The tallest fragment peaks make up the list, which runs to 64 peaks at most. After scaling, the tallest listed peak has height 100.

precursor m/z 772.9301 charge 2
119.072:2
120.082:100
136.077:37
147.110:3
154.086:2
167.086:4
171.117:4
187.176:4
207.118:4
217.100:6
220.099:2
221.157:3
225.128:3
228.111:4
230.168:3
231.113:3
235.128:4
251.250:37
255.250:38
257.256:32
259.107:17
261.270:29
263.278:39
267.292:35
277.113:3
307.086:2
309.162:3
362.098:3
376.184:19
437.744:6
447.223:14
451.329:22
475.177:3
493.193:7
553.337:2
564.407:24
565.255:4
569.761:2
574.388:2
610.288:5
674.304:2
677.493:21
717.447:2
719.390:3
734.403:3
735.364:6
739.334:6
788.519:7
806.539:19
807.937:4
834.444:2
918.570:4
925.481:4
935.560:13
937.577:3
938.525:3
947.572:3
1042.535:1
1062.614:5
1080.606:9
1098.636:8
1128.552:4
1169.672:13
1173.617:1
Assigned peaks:
- 564.407: y2 +IK[TMTpro]
- 677.493: y3 +L
- 806.539: y4 +E
- 935.560: y5 +E
- 1098.636: y6 +Y
- 1169.672: y7 +A
- 277.113: b2 +[Acetyl]-SF
- 376.184: b3 +V
- 447.223: b4 +A
- 610.288: b5 +Y
- 739.334: b6 +E
- 788.519: y4-H2O
- 1080.606: y6-H2O
- 259.107: b2-H2O
- 493.193: int AYEE
- 120.082: immonium F
- 136.077: immonium Y
Candidate: [Acetyl]-SFVAYEELIK[TMTpro], 99%
Chemical formula: C67[13C]7H114N12[15N]2O21; Monoisotopic mass: 1543.8459 Da; Mass error: -0.1 ppm; Matched intensity: 47%; Bonds covered: 7 of 9; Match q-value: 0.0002; Taxon: Cricetulus griseus; Stretches of unproven order: S1-F2, I9-K10

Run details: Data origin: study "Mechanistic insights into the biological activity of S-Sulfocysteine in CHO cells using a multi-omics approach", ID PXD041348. Source species: Cricetulus griseus. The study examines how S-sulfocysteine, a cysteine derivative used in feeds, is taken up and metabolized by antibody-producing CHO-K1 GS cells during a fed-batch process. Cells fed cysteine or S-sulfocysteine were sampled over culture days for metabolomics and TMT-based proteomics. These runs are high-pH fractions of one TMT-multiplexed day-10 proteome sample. Sample details: run type: fraction series; strain: CHO-K1 GS; material: cells; extract: tryptic peptides, high pH reversed-phase fraction; fraction: fraction 2. The digesting enzyme was trypsin. Tandem mass spectra were obtained on timsTOF Pro.